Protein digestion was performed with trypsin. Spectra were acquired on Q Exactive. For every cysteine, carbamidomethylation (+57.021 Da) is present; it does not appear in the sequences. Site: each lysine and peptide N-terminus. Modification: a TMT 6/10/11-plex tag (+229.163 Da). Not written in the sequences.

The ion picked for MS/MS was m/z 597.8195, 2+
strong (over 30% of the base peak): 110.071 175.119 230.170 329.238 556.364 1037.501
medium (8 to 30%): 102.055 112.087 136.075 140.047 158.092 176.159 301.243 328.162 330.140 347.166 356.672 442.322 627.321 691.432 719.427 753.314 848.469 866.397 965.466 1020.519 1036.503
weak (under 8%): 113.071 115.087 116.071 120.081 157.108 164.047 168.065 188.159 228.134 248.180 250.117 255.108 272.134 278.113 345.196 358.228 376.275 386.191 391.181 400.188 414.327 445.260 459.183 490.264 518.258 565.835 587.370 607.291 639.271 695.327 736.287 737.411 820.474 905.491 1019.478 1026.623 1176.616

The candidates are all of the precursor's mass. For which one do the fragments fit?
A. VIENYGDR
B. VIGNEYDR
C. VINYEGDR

Answer: C, VINYEGDR.

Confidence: high, 99%
Explained peaks: 175.119 y1, 230.170 whole tag, 329.238 b1, 556.364 b3, 347.166 y3, 866.397 y7, 136.075 Y immonium, 301.243 a1, 158.092 y1-NH3, 442.322 b2, 719.427 b4, 848.469 b5, 1020.519 b7, 112.087 R-NH3 immonium, 330.140 y3-NH3, 691.432 a4, 102.055 E immonium, 753.314 y6, 820.474 a5, 736.287 y6-NH3, 228.134 int(IN), 639.271 y5, 905.491 b6, 459.183 y4-NH3, 272.134 y2-H2O, 414.327 a2, 157.108 y1-H2O, 250.117 int(NY-CO), 278.113 int(NY)